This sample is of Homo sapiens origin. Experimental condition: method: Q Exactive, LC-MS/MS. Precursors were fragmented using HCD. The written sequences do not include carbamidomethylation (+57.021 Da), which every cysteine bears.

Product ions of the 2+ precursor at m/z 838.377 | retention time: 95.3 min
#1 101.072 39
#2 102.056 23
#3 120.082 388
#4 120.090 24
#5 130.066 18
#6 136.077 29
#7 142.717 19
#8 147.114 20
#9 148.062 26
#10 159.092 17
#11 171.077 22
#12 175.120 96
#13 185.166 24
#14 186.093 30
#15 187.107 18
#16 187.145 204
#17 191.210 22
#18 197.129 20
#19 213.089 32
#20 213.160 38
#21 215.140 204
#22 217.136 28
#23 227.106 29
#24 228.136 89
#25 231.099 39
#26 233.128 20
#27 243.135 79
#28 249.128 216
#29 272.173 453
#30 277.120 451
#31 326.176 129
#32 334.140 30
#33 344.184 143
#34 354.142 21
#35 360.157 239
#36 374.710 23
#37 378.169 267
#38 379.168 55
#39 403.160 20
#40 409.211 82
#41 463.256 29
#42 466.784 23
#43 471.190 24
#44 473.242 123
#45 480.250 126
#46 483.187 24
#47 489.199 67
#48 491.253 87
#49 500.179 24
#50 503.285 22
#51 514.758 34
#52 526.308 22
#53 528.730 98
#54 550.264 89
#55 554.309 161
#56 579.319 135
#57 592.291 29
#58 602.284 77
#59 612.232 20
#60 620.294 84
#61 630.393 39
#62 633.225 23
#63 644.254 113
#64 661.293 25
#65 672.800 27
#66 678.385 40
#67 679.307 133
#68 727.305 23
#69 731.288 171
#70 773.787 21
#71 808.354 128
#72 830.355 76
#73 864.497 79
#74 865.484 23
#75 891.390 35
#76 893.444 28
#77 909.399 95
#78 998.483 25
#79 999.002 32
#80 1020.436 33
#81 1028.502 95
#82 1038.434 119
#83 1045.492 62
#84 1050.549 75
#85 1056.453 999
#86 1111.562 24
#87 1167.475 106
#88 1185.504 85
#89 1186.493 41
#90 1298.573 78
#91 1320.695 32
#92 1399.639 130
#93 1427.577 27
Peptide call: FETLEPEVSHEETE
Match confidence: confident, 99%
Chemical formula: C72H106N16O30
Theoretical neutral mass: 1674.7261 Da
Explained intensity: 61%
Protein's organism: Homo sapiens
Fragment assignments:
  102.056 immonium E
  120.082 immonium F
  148.062 y1
  187.107 int. VS
  187.145 int. TL-CO
  197.129 int. TL-H2O
  215.140 int. TL
  227.106 int. EP
  231.099 y2-H2O
  243.135 int. LE
  249.128 a2
  277.120 b2
  344.184 int. ETL
  354.142 int. SHE
  360.157 b3-H2O
  378.169 b3
  463.256 a4
  473.242 b4-H2O
  483.187 int. SHEE
  491.253 b4
  528.730 y9^2
  550.264 int. PEVSH
  602.284 b5-H2O
  620.294 b5
  644.254 y5
  679.307 int. PEVSHE
  731.288 y6
  830.355 y7
  1038.434 y9-H2O
  1056.453 y9
  1167.475 y10-H2O
  1185.504 y10
  1399.639 y12